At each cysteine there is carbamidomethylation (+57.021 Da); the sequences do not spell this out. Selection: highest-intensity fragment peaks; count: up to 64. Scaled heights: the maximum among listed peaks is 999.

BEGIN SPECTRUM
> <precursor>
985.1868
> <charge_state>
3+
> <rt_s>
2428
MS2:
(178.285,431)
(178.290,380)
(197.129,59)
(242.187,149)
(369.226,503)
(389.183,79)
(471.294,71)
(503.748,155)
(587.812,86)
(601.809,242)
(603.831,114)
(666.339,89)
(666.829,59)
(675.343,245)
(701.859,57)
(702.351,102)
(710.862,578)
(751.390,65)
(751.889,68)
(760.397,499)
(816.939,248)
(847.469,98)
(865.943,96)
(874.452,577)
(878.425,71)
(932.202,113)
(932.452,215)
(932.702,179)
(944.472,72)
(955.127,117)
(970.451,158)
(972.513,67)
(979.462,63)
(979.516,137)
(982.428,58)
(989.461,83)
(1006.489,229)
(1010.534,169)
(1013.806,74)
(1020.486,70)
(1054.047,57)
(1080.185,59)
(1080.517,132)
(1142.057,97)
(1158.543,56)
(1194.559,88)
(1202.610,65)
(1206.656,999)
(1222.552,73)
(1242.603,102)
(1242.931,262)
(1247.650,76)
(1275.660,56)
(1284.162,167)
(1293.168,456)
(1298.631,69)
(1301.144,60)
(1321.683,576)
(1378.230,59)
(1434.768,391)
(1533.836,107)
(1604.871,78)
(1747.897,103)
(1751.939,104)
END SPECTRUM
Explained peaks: y3+ at 369.226, y7+ at 847.469, y8+ at 1010.534, y10+ at 1206.656, y10++ at 603.831, y11+ at 1321.683, y12+ at 1434.768, y13+ at 1533.836, y14+ at 1604.871, y15+ at 1751.939, b8+ at 878.425, b9+ at 1006.489, b9++ at 503.748, b11+ at 1202.610, b11++ at 601.809, b12++ at 675.343, b13++ at 710.862, b14++ at 760.397, b15++ at 816.939, b16+ at 1747.897, b16++ at 874.452, b18++ at 972.513, b19++ at 1054.047, b23++ at 1293.168, b9-NH3+ at 989.461, b12-H2O++ at 666.339, b12-NH3++ at 666.829, b13-H2O++ at 701.859, b13-NH3++ at 702.351, b14-H2O++ at 751.390, b14-NH3++ at 751.889, b16-NH3++ at 865.943, b23-H2O++ at 1284.162, parent-NH3+++ at 979.516, PV internal at 197.129
Suggested sequence: QAFHSAHVQPVFAVLDPVYTYTLPPR
Estimated probability: 0.90
Modified residues: none; Theoretical neutral mass: 2952.5286 Da; Precursor error: +3.4 ppm; Intensity explained: 69%

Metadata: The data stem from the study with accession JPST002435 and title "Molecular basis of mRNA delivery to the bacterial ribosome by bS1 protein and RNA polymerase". Species: Escherichia coli. Experimental condition: fraction: peptide SEC fraction 6. Proteins were proteolysed with trypsin. Instrument and fragmentation method: Orbitrap Fusion Lumos, HCD.